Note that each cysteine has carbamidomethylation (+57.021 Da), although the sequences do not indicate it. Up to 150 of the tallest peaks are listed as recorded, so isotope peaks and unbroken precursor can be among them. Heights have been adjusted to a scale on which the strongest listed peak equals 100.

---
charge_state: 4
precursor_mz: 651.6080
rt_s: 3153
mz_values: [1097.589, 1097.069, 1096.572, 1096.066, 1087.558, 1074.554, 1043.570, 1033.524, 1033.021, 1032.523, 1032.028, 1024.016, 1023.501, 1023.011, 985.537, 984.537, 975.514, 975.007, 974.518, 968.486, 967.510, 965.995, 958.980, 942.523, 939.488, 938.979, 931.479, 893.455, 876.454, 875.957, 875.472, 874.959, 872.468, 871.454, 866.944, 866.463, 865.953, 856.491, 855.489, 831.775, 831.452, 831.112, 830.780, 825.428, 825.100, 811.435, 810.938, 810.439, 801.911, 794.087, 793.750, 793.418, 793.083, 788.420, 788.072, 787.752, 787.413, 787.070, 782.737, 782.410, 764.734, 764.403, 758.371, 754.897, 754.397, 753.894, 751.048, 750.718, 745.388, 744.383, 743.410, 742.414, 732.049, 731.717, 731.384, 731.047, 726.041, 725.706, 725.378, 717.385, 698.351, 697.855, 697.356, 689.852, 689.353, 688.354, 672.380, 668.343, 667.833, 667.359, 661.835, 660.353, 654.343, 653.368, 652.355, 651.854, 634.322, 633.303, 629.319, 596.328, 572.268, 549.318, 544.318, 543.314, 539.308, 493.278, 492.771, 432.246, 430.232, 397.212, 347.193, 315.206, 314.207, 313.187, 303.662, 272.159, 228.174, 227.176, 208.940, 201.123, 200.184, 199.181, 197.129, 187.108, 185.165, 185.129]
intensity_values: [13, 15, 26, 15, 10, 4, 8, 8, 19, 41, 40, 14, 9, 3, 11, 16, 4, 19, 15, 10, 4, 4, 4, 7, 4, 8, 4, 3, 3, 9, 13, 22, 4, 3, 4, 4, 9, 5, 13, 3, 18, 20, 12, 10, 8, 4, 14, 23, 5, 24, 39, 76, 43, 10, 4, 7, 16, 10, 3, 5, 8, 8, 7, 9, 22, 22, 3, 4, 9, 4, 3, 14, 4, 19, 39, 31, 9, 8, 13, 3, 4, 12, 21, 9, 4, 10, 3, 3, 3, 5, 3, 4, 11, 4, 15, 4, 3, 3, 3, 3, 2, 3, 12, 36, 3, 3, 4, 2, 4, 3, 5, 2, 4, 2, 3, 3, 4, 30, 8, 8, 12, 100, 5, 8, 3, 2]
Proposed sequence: not identified
Observed mass: 2602.403 Da

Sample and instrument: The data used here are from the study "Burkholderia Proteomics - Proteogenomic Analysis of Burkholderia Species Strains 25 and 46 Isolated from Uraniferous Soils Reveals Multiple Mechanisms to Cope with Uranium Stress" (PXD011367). The analysed material came from Burkholderia sp. H5.7(2011). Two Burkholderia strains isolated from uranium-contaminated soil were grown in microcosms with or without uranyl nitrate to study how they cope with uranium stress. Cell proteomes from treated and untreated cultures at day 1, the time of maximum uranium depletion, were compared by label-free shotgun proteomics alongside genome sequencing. Recorded for this sample: strain: SRS-46; genome: SAMN08567954; material: cells; treatment: uranyl nitrate; dose: 1000 µM uranium; time: 1 day; medium: 4 M medium with 0.04% yeast extract. The enzyme used for digestion was trypsin. Data were collected on Q Exactive.